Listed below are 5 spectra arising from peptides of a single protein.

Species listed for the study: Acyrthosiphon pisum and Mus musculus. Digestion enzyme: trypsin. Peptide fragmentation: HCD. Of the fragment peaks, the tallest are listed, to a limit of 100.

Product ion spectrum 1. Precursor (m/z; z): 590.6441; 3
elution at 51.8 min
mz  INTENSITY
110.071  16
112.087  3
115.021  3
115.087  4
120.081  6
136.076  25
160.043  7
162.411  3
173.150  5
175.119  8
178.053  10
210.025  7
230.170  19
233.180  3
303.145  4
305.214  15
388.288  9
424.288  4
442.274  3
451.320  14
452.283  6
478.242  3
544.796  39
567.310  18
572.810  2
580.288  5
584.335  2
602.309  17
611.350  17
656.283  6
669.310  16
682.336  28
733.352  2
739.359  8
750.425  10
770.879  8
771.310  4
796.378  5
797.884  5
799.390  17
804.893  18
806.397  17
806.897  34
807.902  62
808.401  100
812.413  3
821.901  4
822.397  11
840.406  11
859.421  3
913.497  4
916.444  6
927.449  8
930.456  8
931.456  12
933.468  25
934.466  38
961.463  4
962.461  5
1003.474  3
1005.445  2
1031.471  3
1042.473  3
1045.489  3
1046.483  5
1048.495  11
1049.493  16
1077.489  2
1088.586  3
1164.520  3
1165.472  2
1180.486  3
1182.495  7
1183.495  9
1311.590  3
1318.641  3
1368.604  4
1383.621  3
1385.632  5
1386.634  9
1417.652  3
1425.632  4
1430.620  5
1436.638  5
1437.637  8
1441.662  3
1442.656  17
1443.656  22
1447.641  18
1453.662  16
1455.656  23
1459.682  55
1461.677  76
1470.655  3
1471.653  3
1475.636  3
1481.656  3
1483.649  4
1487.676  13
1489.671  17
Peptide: [TMTpro]-FDDGTYRC[Carbamidomethyl]K[TMTpro] (confidence 99%)
Ions assigned: 112.087 is imm. R-NH3, 120.081 is imm. F, 136.076 is imm. Y, 305.214 is cleaved tag, 424.288 is a1, 451.320 is y1, 452.283 is b1, 544.796 is y6^2, 567.310 is b2, 580.288 is b7^2, 602.309 is y7^2, 611.350 is y2, 682.336 is b3, 739.359 is b4, 750.425 is y3-NH3, 812.413 is a5, 822.397 is b5-H2O, 840.406 is b5, 913.497 is y4-NH3, 1003.474 is b6, 1088.586 is y6, 1318.641 is y8

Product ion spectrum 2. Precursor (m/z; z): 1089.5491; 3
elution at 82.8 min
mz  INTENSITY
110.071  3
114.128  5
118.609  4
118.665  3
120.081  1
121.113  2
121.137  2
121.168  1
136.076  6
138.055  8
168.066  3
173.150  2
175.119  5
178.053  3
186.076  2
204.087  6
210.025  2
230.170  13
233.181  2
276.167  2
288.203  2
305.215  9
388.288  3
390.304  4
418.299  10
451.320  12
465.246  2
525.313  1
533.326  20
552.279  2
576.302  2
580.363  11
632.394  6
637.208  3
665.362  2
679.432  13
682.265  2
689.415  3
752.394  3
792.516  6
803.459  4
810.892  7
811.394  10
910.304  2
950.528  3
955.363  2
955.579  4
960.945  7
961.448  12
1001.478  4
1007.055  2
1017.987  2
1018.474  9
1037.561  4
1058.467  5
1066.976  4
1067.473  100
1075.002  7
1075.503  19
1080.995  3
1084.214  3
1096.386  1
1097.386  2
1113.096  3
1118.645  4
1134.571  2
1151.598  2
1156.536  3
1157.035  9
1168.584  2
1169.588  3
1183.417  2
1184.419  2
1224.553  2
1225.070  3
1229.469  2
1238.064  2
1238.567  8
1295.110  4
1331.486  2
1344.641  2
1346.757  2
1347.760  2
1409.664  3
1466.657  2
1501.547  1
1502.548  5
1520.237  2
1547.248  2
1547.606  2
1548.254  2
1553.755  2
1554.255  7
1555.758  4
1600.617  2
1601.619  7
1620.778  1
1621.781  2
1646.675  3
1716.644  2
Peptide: [TMTpro]-C[Carbamidomethyl]SLSWGRPQEDGGADIDYYIVEK[TMTpro] (confidence 99%)
Ions assigned: 136.076 is imm. Y, 305.215 is cleaved tag, 451.320 is y1, 465.246 is b1, 552.279 is b2, 576.302 is b7^2, 580.363 is y2, 665.362 is b3, 679.432 is y3, 752.394 is b4, 792.516 is y4, 810.892 is b11^2, 811.394 is b11^2 M+1, 955.579 is y5, 960.945 is b15^2, 961.448 is b15^2 M+1, 1001.478 is y15-NH3^2, 1075.002 is b17^2, 1118.645 is y6, 1134.571 is b7-NH3, 1151.598 is b7, 1156.536 is b18^2, 1238.064 is b19^2, 1346.757 is y8, 1347.760 is y8 M+1, 1620.778 is b11, 1621.781 is b11 M+1

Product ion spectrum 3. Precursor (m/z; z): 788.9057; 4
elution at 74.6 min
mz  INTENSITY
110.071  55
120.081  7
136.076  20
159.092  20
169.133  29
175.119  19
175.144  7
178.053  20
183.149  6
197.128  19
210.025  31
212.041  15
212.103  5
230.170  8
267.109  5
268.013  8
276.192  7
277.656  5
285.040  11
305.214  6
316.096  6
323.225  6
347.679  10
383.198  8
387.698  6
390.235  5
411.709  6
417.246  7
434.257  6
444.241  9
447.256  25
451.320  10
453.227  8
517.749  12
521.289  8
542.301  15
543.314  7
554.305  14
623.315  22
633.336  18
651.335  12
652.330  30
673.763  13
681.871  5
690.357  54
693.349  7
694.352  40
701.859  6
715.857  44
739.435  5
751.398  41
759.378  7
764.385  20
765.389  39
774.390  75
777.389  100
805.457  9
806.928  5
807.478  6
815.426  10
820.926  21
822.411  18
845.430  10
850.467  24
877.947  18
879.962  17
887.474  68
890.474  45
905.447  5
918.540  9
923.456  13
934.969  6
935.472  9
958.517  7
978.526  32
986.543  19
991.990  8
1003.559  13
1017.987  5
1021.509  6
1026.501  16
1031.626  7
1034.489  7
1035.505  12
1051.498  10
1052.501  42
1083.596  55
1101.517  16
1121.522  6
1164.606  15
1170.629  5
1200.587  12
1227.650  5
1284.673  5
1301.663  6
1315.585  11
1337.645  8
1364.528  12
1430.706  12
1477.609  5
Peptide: [TMTpro]-ESMVVQWHEPINNGGSPVIGYHLER (confidence 99%)
Ions assigned: 110.071 is imm. H, 136.076 is imm. Y, 159.092 is imm. W, 169.133 is int PV-CO, 175.119 is y1, 197.128 is int PV, 267.109 is int HE, 277.656 is y4^2, 305.214 is cleaved tag, 387.698 is y6^2, 417.246 is y3, 434.257 is b1, 444.241 is y7^2, 521.289 is b2, 542.301 is y9^2, 554.305 is y4, 651.335 is b8^2, 652.330 is b3, 715.857 is b9^2, 751.398 is b4, 764.385 is b10^2, 774.390 is y6, 820.926 is b11^2, 850.467 is b5, 877.947 is b12^2, 887.474 is y7, 934.969 is b13^2, 935.472 is b13^2 M+1, 978.526 is b6, 986.543 is y8, 991.990 is b15^2, 1026.501 is b16-H2O^2, 1035.505 is b16^2, 1083.596 is y9, 1164.606 is b7, 1170.629 is y10, 1227.650 is y11, 1284.673 is y12, 1301.663 is b8, 1430.706 is b9

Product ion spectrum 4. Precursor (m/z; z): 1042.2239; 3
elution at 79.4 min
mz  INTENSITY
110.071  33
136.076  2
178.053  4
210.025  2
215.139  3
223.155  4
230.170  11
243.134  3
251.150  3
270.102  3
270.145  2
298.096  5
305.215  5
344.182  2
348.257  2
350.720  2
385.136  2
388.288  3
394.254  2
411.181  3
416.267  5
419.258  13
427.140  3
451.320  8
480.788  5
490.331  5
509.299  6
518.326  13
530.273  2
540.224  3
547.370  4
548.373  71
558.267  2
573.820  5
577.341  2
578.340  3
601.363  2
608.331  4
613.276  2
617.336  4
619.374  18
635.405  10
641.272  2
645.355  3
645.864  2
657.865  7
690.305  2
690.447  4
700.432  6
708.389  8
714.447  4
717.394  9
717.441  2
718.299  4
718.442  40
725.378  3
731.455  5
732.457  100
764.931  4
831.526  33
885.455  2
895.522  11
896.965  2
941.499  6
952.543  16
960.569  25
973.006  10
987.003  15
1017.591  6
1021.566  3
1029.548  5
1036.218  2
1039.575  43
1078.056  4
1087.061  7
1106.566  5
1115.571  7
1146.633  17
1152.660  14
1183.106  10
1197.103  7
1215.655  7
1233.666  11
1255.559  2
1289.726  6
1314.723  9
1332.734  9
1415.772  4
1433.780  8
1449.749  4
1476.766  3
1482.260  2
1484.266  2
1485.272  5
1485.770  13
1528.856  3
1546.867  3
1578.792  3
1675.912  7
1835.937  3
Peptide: [TMTpro]-NVTVIEGESVTLEC[Carbamidomethyl]HISGYPSPK[TMTpro] (confidence 99%)
Ions assigned: 110.071 is imm. H, 136.076 is imm. Y, 215.139 is int TL, 223.155 is int HI-CO, 243.134 is int IE, 251.150 is int HI, 270.102 is int C[Carbamidomethyl]H-CO, 298.096 is int C[Carbamidomethyl]H, 305.215 is cleaved tag, 344.182 is int TLE, 411.181 is int C[Carbamidomethyl]HI, 419.258 is b1, 427.140 is int EC[Carbamidomethyl]H, 451.320 is y1, 490.331 is a2, 518.326 is b2, 540.224 is int LEC[Carbamidomethyl]H, 548.373 is y2, 601.363 is b3-H2O, 619.374 is b3, 635.405 is y3, 690.447 is a4, 700.432 is b4-H2O, 714.447 is y4-H2O, 718.442 is b4, 725.378 is y10^2, 732.457 is y4, 831.526 is b5, 895.522 is y5, 896.965 is y13^2, 952.543 is y6, 960.569 is b6, 987.003 is b15^2, 1017.591 is b7, 1021.566 is y7-H2O, 1036.218 is precursor-H2O^3, 1039.575 is y7, 1078.056 is b17-H2O^2, 1087.061 is b17^2, 1106.566 is b18-H2O^2, 1115.571 is b18^2, 1146.633 is b8, 1152.660 is y8, 1197.103 is b19^2, 1215.655 is b9-H2O, 1233.666 is b9, 1289.726 is y9, 1314.723 is b10-H2O, 1332.734 is b10, 1415.772 is b11-H2O, 1433.780 is b11, 1449.749 is y10, 1528.856 is b12-H2O, 1546.867 is b12, 1578.792 is y11, 1675.912 is b13, 1835.937 is b14

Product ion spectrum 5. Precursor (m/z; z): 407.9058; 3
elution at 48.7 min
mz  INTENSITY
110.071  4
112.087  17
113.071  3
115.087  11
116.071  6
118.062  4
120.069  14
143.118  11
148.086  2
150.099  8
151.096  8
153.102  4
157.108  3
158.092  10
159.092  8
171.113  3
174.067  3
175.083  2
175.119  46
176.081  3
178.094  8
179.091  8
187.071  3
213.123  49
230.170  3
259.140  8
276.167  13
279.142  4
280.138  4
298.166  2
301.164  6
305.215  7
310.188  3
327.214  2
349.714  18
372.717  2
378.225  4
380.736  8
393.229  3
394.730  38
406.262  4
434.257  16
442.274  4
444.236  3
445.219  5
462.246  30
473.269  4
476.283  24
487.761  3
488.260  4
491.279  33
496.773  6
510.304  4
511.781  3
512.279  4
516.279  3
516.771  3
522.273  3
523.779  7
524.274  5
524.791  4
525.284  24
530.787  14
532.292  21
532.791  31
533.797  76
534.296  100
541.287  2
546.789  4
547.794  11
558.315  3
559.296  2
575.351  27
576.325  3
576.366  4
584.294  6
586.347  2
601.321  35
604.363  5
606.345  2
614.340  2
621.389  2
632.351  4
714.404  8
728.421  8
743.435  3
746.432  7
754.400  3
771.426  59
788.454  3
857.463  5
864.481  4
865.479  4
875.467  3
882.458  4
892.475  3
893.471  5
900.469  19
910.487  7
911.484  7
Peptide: [TMTpro]-EGIRWTR (confidence 99%)
Ions assigned: 112.087 is imm. R-NH3, 157.108 is y1-H2O, 158.092 is y1-NH3, 159.092 is imm. W, 175.119 is y1, 259.140 is y2-NH3, 276.167 is y2, 301.164 is y4-NH3^2, 305.215 is cleaved tag, 327.214 is int GIR, 380.736 is b4^2, 394.730 is y6^2, 406.262 is a1, 434.257 is b1, 444.236 is y3-H2O, 445.219 is y3-NH3, 462.246 is y3, 473.269 is b2-H2O, 491.279 is b2, 576.366 is a3, 586.347 is b3-H2O, 601.321 is y4-NH3, 604.363 is b3, 714.404 is y5-NH3, 743.435 is b4-NH3, 771.426 is y6-NH3, 788.454 is y6

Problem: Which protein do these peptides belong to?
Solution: Titin (Ttn, A2ASS6, Mus musculus).